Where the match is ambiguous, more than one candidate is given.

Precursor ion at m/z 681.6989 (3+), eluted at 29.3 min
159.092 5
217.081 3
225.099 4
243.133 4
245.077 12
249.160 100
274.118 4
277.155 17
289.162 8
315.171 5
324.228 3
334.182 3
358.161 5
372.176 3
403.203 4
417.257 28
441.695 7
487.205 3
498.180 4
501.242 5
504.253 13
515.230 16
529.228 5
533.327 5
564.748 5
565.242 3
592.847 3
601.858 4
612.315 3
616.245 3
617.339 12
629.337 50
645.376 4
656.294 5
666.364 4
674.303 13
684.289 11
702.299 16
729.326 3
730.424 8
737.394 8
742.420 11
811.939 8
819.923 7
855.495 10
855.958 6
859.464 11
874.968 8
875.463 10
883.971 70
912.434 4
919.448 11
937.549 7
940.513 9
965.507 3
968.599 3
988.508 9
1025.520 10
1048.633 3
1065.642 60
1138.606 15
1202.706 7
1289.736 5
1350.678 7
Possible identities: {"YIGSFWSHPLLIPDNRK": 0.99}
Modified residues: none
Molecular formula: C97H143N25O24
Calculated monoisotopic mass: 2042.0738 Da
Mass error: +0.5 ppm
Share of listed intensity explained: 63%
Bond coverage: 12 of 16
Residues the ladder does not order: F5-W6, P13-D14, N15-K17
Fragment annotation: 159.092 [W immonium]; 225.099 [int. SH]; 249.160 [a2]; 274.118 [int. WS]; 277.155 [b2]; 315.171 [y5^2]; 324.228 [int. PLL]; 334.182 [b3]; 403.203 [b4-H2O]; 417.257 [y3]; 533.327 [y9^2]; 592.847 [y10-H2O^2]; 601.858 [y10^2]; 612.315 [y5-NH3]; 629.337 [y5]; 645.376 [y11^2]; 742.420 [y6]; 811.939 [y13^2]; 855.495 [y7]; 874.968 [y15-H2O^2]; 875.463 [y15-NH3^2]; 883.971 [y15^2]; 940.513 [y16^2]; 968.599 [y8]; 1048.633 [y9-NH3]; 1065.642 [y9]; 1202.706 [y10]; 1289.736 [y11]

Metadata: Source species: Homo sapiens. The sample: run type: fraction series; strain: Hep3B; material: cells; health: hepatocellular carcinoma; method: Q Exactive, data-dependent LC-MS/MS; fraction: fraction 21. How were the ions fragmented? By HCD.